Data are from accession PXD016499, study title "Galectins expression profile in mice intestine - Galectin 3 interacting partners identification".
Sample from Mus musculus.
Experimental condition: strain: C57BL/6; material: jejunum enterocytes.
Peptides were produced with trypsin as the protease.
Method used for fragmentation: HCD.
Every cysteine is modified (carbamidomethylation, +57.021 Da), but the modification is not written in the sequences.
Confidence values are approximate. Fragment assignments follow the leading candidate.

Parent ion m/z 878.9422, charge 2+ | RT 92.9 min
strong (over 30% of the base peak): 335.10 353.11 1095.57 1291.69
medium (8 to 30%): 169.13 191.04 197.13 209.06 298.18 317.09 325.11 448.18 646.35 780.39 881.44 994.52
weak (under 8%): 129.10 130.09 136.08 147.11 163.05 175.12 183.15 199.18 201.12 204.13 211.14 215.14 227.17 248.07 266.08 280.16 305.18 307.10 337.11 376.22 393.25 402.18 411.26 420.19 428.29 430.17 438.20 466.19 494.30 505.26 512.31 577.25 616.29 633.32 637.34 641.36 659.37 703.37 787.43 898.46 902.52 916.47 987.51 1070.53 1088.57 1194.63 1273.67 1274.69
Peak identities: 147.11 [y1]; 204.13 [y2]; 305.18 [y3]; 376.22 [y4]; 505.26 [y5]; 633.32 [y6]; 780.39 [y7]; 881.44 [y8]; 994.52 [y9]; 1095.57 [y10]; 1194.63 [y11]; 1291.69 [y12]; 646.35 [y12²⁺]; 209.06 [b2]; 266.08 [b3]; 353.11 [b4]; 466.19 [b5]; 129.10 [y1-H2O]; 130.09 [y1-NH3]; 616.29 [y6-NH3]; 1273.67 [y12-H2O]; 637.34 [y12-H2O²⁺]; 191.04 [b2-H2O]; 248.07 [b3-H2O]; 335.10 [b4-H2O]; 448.18 [b5-H2O]; 325.11 [a4]; 438.20 [a5]; 169.13 [PV-CO internal]; 183.15 [IP-CO internal]; 197.13 [PV internal]; 201.12 [SI internal]; 211.14 [IP internal]; 215.14 [TL internal]; 280.16 [SIP-H2O internal]; 298.18 [SIP internal]; 411.26 [IPVT internal]; 512.31 [PVTLT internal]; 659.37 [PVTLTF internal]
Best hit: EGGSIPVTLTFQEATGK and a sodium ion in place of a proton (+21.982 Da), position not fixed by the fragments
Certainty: 90%
Organism: Mus musculus | Observed mass: 1755.870 Da